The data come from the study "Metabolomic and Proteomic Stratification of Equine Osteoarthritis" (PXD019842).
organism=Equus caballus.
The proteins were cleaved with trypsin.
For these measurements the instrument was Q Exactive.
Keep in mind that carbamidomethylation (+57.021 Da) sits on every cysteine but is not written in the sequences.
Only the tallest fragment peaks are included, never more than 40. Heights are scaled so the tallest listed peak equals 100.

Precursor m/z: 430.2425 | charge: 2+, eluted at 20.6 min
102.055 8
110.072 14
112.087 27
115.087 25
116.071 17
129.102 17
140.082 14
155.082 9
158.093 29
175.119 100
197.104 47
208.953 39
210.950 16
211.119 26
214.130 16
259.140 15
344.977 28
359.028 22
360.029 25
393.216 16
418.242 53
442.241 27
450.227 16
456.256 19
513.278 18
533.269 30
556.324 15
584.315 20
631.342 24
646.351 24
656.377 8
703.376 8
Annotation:
m/z 175.119: y_1+ +R
m/z 418.242: y_4+ +AAT
m/z 533.269: y_5+ +D
m/z 646.351: y_6+ +I
m/z 214.130: b_2+ +GR
m/z 442.241: b_4+ +ID
m/z 513.278: b_5+ +A
m/z 584.315: b_6+ +A
m/z 158.093: y_1-NH3+
m/z 259.140: y_2-NH3+
m/z 393.216: y_7-NH3++
m/z 197.104: b_2-NH3+
m/z 556.324: a_6+
m/z 456.256: int. RIDA
m/z 112.087: Imm-R-NH3
Best hit: GRIDAATR (very strong, 99%)
Formula: C34H62N14O12; Monoisotopic mass: 858.4672 Da; Precursor mass error: +3.8 ppm; Cleavages seen: 6 of 7; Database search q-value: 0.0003; Protein: Fibrinogen gamma chain (FGG, F6W2Y1); Species: Equus caballus; Precursor neutral mass: 858.470 Da; Peptide ends: one end was not made by the enzyme